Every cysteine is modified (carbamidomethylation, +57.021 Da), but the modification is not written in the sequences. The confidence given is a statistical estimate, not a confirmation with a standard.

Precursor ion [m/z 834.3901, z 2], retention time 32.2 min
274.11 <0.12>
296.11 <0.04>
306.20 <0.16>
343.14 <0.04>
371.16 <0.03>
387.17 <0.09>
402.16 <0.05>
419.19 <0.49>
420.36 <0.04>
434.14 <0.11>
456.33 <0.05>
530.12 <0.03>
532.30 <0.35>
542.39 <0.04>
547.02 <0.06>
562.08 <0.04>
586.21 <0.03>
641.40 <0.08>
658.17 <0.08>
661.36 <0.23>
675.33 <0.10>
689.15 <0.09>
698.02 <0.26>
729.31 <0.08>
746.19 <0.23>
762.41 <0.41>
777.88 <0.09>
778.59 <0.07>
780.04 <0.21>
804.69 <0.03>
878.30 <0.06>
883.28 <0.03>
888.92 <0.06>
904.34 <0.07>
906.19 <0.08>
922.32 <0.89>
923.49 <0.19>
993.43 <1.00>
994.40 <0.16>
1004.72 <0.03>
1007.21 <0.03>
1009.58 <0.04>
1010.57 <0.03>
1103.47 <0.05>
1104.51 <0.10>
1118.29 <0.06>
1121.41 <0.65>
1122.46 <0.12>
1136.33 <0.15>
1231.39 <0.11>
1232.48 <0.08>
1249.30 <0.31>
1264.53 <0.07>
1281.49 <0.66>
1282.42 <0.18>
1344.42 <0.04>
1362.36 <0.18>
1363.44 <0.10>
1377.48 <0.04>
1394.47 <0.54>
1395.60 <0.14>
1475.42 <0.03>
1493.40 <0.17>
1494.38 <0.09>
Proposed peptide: LCLCQACTEILMR - very high, 99%
Modifications: only the fixed ones | Bonds covered: 12 of 12 | From protein: E3 ubiquitin-protein ligase RNF26 (RNF26, Q9BY78) | Protein's organism: Homo sapiens | Measured neutral mass: 1666.766 Da | Cleavage: one end was not made by the enzyme | Residues the ladder does not order: none
Peaks accounted for: 306.20 (y2), 419.19 (y3), 532.30 (y4), 661.36 (y5), 762.41 (y6), 922.32 (y7), 993.43 (y8), 1121.41 (y9), 1281.49 (y10), 641.40 (y10++), 1394.47 (y11), 698.02 (y11++), 777.88 (y12++), 274.11 (b2), 387.17 (b3), 547.02 (b4), 675.33 (b5), 746.19 (b6), 906.19 (b7), 1007.21 (b8), 1136.33 (b9), 1249.30 (b10), 1362.36 (b11), 1493.40 (b12), 402.16 (y3-NH3), 904.34 (y7-H2O), 1103.47 (y9-H2O), 1104.51 (y9-NH3), 1264.53 (y10-NH3), 1377.48 (y11-NH3), 530.12 (b4-NH3), 658.17 (b5-NH3), 729.31 (b6-NH3), 1118.29 (b9-H2O), 1231.39 (b10-H2O), 1344.42 (b11-H2O), 1475.42 (b12-H2O), 878.30 (a7), 420.36 (y3 M+1), 923.49 (y7 M+1), 994.40 (y8 M+1), 1122.46 (y9 M+1), 1282.42 (y10 M+1), 1363.44 (b11 M+1), 1395.60 (y11 M+1), 1494.38 (b12 M+1)

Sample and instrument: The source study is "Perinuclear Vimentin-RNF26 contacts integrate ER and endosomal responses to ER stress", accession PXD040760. The material is from Homo sapiens. Sample details: material: gel band from GST pull-down; extract: in-gel tryptic digest of silver-stained SDS-PAGE band. Enzyme: trypsin. MS2 spectra: CID, acquired on LTQ FT Ultra. Fragments were measured at unit resolution, so match them within 0.5 m/z.